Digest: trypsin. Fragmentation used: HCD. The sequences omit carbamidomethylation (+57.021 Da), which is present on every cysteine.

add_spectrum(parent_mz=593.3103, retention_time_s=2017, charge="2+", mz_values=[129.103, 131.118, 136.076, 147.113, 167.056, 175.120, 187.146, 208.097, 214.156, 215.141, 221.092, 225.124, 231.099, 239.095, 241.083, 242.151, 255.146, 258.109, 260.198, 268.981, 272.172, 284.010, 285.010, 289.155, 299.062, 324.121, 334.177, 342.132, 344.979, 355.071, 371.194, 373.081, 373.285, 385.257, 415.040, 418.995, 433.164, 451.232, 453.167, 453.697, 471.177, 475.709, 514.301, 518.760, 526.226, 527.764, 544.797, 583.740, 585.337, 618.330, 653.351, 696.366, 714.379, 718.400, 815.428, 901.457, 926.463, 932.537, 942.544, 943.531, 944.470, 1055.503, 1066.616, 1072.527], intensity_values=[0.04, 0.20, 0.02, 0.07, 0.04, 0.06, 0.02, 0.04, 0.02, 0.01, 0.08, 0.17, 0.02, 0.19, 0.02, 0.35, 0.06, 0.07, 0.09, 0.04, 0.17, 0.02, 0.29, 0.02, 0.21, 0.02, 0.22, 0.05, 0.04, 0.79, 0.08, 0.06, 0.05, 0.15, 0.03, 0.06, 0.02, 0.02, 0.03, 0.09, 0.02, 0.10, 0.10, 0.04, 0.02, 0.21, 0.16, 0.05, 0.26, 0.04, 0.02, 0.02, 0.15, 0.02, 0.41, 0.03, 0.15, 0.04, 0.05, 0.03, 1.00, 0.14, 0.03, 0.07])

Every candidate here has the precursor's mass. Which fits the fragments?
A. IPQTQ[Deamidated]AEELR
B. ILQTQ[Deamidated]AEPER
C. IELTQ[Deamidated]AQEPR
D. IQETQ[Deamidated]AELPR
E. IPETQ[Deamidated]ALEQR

IQETQ[Deamidated]AELPR, option D.

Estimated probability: 0.99
Peak labels: y1 175.120; a2 214.156; b2-NH3 225.124; int. ET 231.099; b2 242.151; y2-NH3 255.146; int. QE 258.109; y2 272.172; b3 371.194; y3 385.257; y4 514.301; y9-H2O++ 527.764; y5 585.337; y6-H2O 696.366; y6 714.379; y7 815.428; y8-H2O 926.463; y8 944.470; y9-NH3 1055.503; y9 1072.527